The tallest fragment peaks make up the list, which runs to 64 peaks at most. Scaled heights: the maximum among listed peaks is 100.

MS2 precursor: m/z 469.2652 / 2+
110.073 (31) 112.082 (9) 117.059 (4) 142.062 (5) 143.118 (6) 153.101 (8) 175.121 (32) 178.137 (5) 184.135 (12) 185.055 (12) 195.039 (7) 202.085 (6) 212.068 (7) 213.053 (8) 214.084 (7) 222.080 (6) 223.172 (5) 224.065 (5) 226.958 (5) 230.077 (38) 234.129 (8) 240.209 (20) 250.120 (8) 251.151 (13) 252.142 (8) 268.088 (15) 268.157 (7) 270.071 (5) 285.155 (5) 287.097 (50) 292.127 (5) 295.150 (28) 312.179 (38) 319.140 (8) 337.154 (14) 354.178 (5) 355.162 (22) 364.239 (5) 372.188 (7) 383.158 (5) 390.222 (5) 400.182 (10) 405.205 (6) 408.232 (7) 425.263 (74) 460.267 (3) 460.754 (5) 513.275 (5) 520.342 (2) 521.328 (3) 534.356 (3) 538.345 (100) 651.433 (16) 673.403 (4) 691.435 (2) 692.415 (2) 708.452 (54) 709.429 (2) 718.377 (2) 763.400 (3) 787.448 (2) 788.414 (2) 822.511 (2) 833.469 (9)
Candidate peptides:
1) ERNILHR [low]
2) SGTPGIHIR [very low]
The fragments do not clearly separate these candidates.
Measured neutral mass: 936.516 Da
Labelled peaks, taking the likeliest candidate:
538.345	y4
425.263	y3
312.179	y2
175.121	y1
110.073	immonium H
295.150	y2-NH3
251.151	internal-LH
408.232	y3-NH3
460.754	precursor-NH3^2+
513.275	b4
460.267	precursor-H2O^2+
521.328	y4-NH3

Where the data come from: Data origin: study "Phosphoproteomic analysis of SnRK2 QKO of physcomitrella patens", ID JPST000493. Recorded for this sample: organism: Physcomitrella patens. Enzyme: trypsin. Spectra were acquired on TripleTOF 5600.